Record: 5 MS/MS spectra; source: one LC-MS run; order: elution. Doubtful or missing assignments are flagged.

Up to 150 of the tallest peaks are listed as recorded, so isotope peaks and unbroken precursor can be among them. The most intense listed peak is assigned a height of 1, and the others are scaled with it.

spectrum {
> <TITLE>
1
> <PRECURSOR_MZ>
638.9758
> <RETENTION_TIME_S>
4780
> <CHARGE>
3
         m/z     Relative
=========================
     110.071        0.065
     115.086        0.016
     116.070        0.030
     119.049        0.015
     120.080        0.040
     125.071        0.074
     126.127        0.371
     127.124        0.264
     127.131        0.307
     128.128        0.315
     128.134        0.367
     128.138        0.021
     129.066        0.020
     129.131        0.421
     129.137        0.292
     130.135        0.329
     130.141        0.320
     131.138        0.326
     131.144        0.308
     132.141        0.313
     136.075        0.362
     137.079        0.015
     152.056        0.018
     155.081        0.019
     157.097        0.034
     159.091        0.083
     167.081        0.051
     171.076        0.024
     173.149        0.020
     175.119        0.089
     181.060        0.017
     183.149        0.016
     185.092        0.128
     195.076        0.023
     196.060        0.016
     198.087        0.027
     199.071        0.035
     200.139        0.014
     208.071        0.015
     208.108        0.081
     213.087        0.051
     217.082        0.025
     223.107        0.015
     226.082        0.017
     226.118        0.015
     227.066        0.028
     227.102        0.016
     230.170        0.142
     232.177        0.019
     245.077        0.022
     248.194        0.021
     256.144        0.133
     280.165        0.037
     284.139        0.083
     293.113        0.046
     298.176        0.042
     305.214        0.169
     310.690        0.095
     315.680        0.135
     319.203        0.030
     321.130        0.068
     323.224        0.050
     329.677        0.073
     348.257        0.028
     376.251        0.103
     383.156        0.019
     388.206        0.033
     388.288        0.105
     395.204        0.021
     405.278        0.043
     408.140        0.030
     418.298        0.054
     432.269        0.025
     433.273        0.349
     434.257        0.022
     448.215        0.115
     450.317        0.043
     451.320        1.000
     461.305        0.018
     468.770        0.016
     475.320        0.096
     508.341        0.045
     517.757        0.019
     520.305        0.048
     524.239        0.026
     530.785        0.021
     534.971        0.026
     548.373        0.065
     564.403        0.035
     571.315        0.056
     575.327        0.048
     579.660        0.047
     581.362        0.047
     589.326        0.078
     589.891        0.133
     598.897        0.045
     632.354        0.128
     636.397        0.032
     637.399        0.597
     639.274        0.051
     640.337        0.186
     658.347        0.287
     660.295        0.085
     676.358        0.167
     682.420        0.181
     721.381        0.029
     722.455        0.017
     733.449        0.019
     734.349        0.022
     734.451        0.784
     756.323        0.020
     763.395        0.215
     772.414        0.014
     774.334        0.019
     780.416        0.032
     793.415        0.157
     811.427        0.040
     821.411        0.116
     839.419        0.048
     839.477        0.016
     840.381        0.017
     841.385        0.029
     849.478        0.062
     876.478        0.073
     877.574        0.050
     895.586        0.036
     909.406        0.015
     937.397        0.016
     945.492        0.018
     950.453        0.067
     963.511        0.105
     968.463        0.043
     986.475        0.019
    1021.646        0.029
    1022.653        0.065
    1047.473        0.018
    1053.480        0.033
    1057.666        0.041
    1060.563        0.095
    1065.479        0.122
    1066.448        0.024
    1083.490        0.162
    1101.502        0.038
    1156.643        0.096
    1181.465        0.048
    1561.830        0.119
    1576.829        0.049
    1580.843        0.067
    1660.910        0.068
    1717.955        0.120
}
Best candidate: (+304.21)-QSS(+79.97)SYEDPWK(+304.21) (more likely than not, 75%); (+304.21)-QSSS(+79.97)YEDPWK(+304.21) (less likely, 20%)
Localization is not certain.
Precursor neutral mass: 1913.906 Da
Annotation (first sequence): 126.13 reporter ion; 127.12 reporter ion; 127.13 reporter ion; 128.13 reporter ion; 128.13 reporter ion; 128.14 reporter ion; 129.13 reporter ion; 129.14 reporter ion; 130.14 reporter ion; 130.14 reporter ion; 131.14 reporter ion; 131.14 reporter ion; 132.14 reporter ion; 136.08 imm. Y; 137.08 imm. Y 13C; 159.09 imm. W; 305.21 tag ion; 310.69 y2-NH3^2; 319.20 y2^2; 405.28 a1; 408.14 int. YED; 433.27 b1; 451.32 y1; 520.31 b2; 589.33 b3-H3PO4; 676.36 b4-H3PO4; 734.45 y3; 756.32 b4-H2O; 774.33 b4; 839.42 b5-H3PO4; 849.48 y4; 909.41 a5; 937.40 b5; 968.46 b6-H3PO4; 1066.45 b6; 1083.49 b7-H3PO4; 1181.47 b7

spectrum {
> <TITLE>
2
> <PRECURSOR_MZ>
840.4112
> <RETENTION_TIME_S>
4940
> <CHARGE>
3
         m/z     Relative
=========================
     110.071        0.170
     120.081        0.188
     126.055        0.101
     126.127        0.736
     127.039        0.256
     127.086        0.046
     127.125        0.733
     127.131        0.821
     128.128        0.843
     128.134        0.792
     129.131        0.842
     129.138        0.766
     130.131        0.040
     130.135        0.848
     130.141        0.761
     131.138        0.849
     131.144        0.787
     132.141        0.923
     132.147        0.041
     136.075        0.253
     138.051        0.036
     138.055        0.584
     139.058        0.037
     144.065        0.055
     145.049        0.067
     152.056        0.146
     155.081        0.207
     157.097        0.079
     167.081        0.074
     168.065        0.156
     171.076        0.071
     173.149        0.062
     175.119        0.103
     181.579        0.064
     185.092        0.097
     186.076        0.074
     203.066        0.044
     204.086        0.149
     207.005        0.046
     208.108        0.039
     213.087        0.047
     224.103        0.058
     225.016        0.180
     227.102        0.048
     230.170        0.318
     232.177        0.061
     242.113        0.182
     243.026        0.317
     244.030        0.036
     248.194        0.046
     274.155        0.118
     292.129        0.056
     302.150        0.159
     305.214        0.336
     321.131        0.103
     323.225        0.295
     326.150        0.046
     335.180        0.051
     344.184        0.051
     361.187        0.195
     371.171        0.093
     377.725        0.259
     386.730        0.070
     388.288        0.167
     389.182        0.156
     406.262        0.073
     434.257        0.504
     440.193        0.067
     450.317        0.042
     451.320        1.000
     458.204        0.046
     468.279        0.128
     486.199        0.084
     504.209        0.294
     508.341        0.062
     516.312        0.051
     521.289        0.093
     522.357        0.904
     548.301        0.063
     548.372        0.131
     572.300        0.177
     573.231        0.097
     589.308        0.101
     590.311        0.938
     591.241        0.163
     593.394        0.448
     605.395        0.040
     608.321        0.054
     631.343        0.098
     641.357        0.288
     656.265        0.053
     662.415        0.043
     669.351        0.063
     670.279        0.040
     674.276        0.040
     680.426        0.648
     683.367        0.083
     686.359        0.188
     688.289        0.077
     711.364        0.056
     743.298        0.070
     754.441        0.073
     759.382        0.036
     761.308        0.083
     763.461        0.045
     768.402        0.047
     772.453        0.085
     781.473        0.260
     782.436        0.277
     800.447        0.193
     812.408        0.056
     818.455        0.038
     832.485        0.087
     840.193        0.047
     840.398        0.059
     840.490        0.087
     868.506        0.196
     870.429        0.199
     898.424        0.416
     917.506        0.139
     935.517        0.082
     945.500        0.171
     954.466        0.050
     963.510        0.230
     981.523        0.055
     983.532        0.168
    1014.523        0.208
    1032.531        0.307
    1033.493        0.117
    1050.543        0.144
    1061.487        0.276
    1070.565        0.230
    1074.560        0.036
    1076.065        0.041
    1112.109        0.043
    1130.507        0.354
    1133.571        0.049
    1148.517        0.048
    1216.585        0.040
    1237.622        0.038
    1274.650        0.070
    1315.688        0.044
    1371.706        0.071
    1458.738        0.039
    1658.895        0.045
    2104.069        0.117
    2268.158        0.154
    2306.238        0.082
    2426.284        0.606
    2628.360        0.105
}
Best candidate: (+304.21)-ESS(+79.97)PLYSPGFSDSTSAAK(+304.21) (almost certain, 98%)
Chemical formula: C95[13C]14H170N21[15N]4O40P
Cleavages seen: 15 of 17
Precursor neutral mass: 2518.212 Da
Annotation: 120.08 imm. F; 126.13 reporter ion; 127.09 int. PG-CO; 127.13 reporter ion; 127.13 reporter ion; 128.13 reporter ion; 128.13 reporter ion; 129.13 reporter ion; 129.14 reporter ion; 130.13 reporter ion; 130.14 reporter ion; 130.14 reporter ion; 131.14 reporter ion; 131.14 reporter ion; 132.14 reporter ion; 132.15 reporter ion; 136.08 imm. Y; 155.08 int. PG; 157.10 int. SP-CO; 167.08 int. SP-H2O; 185.09 int. SP; 203.07 int. SD; 224.10 int. SPG-H2O; 242.11 int. SPG; 292.13 int. GFS; 302.15 int. PGF; 305.21 tag ion; 389.18 int. SPGF; 406.26 a1; 434.26 b1; 451.32 y1; 504.21 int. PGFSD; 521.29 b2; 522.36 y2; 590.31 b3-H3PO4; 591.24 int. PGFSDS; 593.39 y3; 662.42 y4-H2O; 670.28 b3-H2O; 680.43 y4; 686.36 y11^2; 688.29 b3; 763.46 y5-H2O; 781.47 y5; 800.45 b5-H3PO4; 868.51 y6; 870.43 a5; 898.42 b5; 963.51 b6-H3PO4; 983.53 y7; 1033.49 a6; 1050.54 b7-H3PO4; 1061.49 b6; 1070.57 y8; 1130.51 b7-H2O; 1148.52 b7; 1274.65 y10; 1371.71 y11; 1458.74 y12

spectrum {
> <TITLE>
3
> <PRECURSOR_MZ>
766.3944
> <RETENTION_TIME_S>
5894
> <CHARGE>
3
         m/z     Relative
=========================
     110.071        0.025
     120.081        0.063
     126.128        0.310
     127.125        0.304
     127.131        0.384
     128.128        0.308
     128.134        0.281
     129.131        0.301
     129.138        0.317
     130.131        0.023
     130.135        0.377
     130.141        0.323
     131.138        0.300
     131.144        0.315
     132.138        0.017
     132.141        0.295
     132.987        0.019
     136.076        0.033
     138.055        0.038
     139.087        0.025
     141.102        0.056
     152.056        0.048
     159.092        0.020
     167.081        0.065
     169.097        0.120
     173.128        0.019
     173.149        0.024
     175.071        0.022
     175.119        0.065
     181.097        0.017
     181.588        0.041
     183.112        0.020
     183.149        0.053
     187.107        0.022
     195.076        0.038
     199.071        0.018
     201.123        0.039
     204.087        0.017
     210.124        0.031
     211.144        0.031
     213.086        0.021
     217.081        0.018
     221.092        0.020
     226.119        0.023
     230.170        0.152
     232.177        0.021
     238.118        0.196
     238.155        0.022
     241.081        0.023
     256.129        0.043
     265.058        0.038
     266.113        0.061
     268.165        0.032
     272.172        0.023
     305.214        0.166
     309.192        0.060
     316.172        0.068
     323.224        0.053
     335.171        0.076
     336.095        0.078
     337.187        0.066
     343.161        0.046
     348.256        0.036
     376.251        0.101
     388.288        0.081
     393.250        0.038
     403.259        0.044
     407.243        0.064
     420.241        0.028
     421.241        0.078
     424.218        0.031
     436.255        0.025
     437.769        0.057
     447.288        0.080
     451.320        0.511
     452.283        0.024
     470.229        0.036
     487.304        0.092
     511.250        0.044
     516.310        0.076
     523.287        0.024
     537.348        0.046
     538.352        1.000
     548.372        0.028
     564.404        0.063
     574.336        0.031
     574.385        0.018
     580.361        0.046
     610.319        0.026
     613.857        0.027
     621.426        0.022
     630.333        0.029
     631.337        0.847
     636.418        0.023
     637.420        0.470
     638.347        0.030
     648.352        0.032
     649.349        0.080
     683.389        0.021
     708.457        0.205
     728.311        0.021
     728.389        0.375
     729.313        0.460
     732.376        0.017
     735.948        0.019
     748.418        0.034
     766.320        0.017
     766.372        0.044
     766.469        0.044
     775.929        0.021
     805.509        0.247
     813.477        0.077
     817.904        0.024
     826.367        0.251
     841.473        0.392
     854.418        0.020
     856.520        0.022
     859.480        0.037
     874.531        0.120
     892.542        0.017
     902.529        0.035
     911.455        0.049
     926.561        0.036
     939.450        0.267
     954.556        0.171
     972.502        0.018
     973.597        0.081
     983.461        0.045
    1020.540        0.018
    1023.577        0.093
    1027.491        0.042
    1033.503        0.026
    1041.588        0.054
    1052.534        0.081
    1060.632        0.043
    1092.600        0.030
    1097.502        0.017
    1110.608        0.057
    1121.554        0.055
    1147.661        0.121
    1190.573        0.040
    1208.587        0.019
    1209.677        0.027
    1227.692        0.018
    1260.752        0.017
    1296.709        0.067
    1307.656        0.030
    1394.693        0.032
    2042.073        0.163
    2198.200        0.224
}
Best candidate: (+304.21)-AAS(+79.97)DPLLSSVS(+79.97)PAVSK(+304.21) (almost certain, 99%)
Chemical formula: C82[13C]14H165N19[15N]4O36P2
Cleavages seen: 12 of 15
Precursor neutral mass: 2296.161 Da
Annotation: 126.13 reporter ion; 127.13 reporter ion; 127.13 reporter ion; 128.13 reporter ion; 128.13 reporter ion; 129.13 reporter ion; 129.14 reporter ion; 130.13 reporter ion; 130.14 reporter ion; 130.14 reporter ion; 131.14 reporter ion; 131.14 reporter ion; 132.14 reporter ion; 132.14 reporter ion; 141.10 int. PA-CO; 169.10 int. PA; 173.13 int. LS-CO; 175.07 int. SS; 183.11 int. LS-H2O; 183.15 int. PL-CO; 187.11 int. SV; 201.12 int. LS; 211.14 int. PL; 213.09 int. DP; 265.06 int. S(+79.97)P; 268.17 int. PAV; 305.21 tag ion; 336.10 int. S(+79.97)PA; 348.26 a1; 376.25 b1; 403.26 y5^2; 437.77 y6-H3PO4^2; 447.29 b2; 451.32 y1; 487.30 y7-H3PO4^2; 516.31 b3-H3PO4; 538.35 y2; 574.34 y9-H3PO4^2; 631.34 b4-H3PO4; 637.42 y3; 708.46 y4; 728.39 b5-H3PO4; 729.31 b4; 735.95 y12-H3PO4^2; 775.93 y12-H2O^2; 805.51 y5; 826.37 b5; 841.47 b6-H3PO4; 874.53 y6-H3PO4; 911.46 a6; 939.45 b6; 954.56 b7-H3PO4; 972.50 y6; 973.60 y7-H3PO4; 1041.59 b8-H3PO4; 1052.53 b7; 1060.63 y8-H3PO4; 1121.55 b8-H2O; 1147.66 y9-H3PO4; 1208.59 b9-H2O; 1227.69 b10-H3PO4; 1260.75 y10-H3PO4; 1307.66 b10-H2O; 1394.69 b11-H3PO4

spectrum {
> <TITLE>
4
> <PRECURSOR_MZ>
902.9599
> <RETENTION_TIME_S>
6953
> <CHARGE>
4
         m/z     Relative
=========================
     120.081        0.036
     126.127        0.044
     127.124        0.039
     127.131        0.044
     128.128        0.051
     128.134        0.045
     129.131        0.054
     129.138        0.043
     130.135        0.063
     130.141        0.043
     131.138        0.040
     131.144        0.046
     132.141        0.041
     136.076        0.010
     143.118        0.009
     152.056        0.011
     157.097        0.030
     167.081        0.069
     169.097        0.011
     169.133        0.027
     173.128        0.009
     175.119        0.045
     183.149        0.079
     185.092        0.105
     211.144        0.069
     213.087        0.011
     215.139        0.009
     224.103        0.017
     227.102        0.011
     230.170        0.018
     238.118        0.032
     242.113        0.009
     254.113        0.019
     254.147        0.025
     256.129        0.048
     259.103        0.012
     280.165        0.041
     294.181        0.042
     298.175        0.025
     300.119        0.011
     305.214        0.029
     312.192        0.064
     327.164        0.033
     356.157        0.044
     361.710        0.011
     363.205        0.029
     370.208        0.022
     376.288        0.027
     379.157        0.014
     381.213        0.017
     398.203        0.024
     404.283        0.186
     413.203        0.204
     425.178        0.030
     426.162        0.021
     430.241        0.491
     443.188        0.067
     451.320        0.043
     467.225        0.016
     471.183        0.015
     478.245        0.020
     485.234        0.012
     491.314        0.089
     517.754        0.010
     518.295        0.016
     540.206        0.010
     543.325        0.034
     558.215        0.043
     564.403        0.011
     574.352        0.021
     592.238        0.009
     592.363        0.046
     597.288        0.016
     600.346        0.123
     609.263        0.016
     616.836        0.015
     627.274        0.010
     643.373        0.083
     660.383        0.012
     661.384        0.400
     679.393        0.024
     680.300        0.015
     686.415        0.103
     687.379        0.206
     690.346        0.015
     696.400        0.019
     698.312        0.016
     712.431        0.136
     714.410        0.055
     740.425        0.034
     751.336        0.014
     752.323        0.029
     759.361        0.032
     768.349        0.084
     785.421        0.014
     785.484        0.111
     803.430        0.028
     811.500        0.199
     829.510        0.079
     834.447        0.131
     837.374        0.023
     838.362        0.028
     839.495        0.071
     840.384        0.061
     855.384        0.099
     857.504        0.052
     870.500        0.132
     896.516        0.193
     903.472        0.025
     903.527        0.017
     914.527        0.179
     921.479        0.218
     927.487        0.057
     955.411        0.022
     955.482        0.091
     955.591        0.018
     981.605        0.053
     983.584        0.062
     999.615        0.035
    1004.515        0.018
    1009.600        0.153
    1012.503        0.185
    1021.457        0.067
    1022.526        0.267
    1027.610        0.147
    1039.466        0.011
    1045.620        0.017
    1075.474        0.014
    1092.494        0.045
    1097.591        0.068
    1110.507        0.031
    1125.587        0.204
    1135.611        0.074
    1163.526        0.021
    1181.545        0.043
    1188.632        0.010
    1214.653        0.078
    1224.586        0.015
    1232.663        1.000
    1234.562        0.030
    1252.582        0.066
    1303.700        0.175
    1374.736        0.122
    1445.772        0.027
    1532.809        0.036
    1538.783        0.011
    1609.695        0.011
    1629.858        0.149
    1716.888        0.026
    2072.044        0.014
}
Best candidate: (+304.21)-VSTS(+79.97)PVGLPSIDPSGNSPSAAAPLTSFSGIPGTR (almost certain, 98%)
Chemical formula: C148[13C]7H252N39[15N]2O55P
Cleavages seen: 24 of 33
Precursor neutral mass: 3607.810 Da
Annotation: 120.08 imm. F; 126.13 reporter ion; 127.12 reporter ion; 127.13 reporter ion; 128.13 reporter ion; 128.13 reporter ion; 129.13 reporter ion; 129.14 reporter ion; 130.14 reporter ion; 130.14 reporter ion; 131.14 reporter ion; 131.14 reporter ion; 132.14 reporter ion; 157.10 int. VG; 167.08 int. PS-H2O; 169.10 int. AP; 175.12 y1; 183.15 int. LP-CO; 185.09 int. PS; 211.14 int. LP; 213.09 int. DP; 215.14 int. LT; 224.10 int. PSG-H2O; 238.12 int. PSA-H2O; 242.11 int. PSG; 256.13 int. PSA; 259.10 int. SGN; 280.17 int. LPS-H2O; 294.18 int. PLT-H2O; 298.18 int. LPS; 300.12 int. DPS; 305.21 tag ion; 312.19 int. PLT; 327.16 int. PSAA; 356.16 int. PSGN; 376.29 a1; 398.20 int. PSAAA; 404.28 b1; 413.20 int. PSID; 430.24 y4; 443.19 int. PSGNS; 491.31 b2; 543.33 y5; 574.35 b3-H2O; 592.36 b3; 597.29 int. PSIDPS; 600.35 y6; 616.84 y12^2; 661.38 b4-H3PO4; 687.38 y7; 759.36 b4; 834.45 y8; 857.50 b6-H3PO4; 914.53 b7-H3PO4; 921.48 y9; 927.49 a6; 955.48 b6; 1004.52 y10-H2O; 1012.50 b7; 1022.53 y10; 1027.61 b8-H3PO4; 1097.59 a8; 1125.59 b8; 1135.61 y11; 1214.65 y12-H2O; 1232.66 y12; 1303.70 y13; 1374.74 y14; 1445.77 y15; 1532.81 y16; 1629.86 y17; 1716.89 y18; 2072.04 y22

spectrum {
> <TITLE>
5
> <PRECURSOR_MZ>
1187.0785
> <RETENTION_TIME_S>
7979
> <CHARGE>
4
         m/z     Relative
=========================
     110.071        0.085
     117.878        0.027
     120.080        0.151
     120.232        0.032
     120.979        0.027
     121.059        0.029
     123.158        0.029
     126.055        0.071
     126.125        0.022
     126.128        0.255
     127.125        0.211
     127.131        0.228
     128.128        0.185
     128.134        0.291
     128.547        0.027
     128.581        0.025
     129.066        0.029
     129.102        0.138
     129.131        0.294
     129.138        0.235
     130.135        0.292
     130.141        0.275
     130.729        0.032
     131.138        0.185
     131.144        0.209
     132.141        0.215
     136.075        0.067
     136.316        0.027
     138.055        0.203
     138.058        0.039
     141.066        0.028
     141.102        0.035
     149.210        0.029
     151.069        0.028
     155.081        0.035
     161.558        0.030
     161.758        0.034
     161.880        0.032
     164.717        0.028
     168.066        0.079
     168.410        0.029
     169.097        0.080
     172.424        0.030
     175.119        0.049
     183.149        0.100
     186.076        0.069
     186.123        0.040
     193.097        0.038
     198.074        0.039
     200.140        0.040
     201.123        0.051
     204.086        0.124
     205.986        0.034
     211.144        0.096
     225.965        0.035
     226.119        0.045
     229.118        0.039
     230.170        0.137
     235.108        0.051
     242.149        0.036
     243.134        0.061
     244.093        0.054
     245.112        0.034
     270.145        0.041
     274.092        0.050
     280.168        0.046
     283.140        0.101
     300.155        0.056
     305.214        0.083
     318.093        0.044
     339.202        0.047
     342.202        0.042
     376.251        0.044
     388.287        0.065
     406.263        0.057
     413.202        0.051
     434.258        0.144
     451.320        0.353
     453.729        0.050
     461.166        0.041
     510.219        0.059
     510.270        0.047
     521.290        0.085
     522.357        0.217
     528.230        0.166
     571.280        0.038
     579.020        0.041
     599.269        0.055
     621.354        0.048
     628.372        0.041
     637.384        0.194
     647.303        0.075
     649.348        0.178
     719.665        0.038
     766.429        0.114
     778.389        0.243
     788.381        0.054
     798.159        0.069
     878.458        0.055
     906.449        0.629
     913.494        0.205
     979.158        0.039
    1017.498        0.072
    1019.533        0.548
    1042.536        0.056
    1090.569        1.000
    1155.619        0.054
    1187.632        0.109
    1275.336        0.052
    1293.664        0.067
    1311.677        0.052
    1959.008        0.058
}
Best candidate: (+304.21)-ESQEQLAPLSDDFLLDALSQDFSSPANIS(+79.97)SLEFEDAK(+304.21) (less likely, 25%); (+304.21)-ESQEQLAPLSDDFLLDALSQDFSSPANISS(+79.97)LEFEDAK(+304.21) (less likely, 25%); (+304.21)-ESQEQLAPLSDDFLLDALSQDFSS(+79.97)PANISSLEFEDAK(+304.21) (less likely, 20%); (+304.21)-ESQEQLAPLSDDFLLDALSQDFS(+79.97)SPANISSLEFEDAK(+304.21) (less likely, 5%)
Localization is not certain.
Precursor neutral mass: 4744.285 Da
Annotation (first sequence): 120.08 imm. F; 126.13 reporter ion; 126.13 reporter ion; 127.13 reporter ion; 127.13 reporter ion; 128.13 reporter ion; 128.13 reporter ion; 129.13 reporter ion; 129.14 reporter ion; 130.14 reporter ion; 130.14 reporter ion; 131.14 reporter ion; 131.14 reporter ion; 132.14 reporter ion; 141.10 int. AP-CO; 169.10 int. AP; 183.15 int. PL-CO; 201.12 int. LS; 211.14 int. PL; 229.12 int. LD; 235.11 int. FS; 242.15 int. QL; 243.13 int. LE; 244.09 int. QD; 283.14 int. PAN; 300.16 int. LDA; 305.21 tag ion; 318.09 int. SDD; 342.20 int. LLD; 406.26 a1; 413.20 int. PLSD; 434.26 b1; 451.32 y1; 521.29 b2; 522.36 y2; 528.23 int. PLSDD; 621.35 a3; 637.38 y3; 649.35 b3; 766.43 y4; 778.39 b4; 878.46 a5; 906.45 b5; 913.49 y5; 1019.53 b6; 1042.54 y6; 1090.57 b7; 1155.62 y7; 1311.68 y9-H3PO4

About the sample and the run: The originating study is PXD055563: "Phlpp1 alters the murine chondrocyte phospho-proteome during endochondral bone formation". Organism of origin: Mus musculus. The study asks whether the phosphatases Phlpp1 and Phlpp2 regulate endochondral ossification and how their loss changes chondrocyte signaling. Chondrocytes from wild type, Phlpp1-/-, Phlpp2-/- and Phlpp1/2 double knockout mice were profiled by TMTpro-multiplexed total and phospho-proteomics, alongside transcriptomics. The sample: material: chondrocytes; extract: phosphopeptide enriched (Fe-NTA); fraction: 05. Protein cleavage by trypsin. Measurements were performed with Orbitrap Fusion Lumos as the instrument.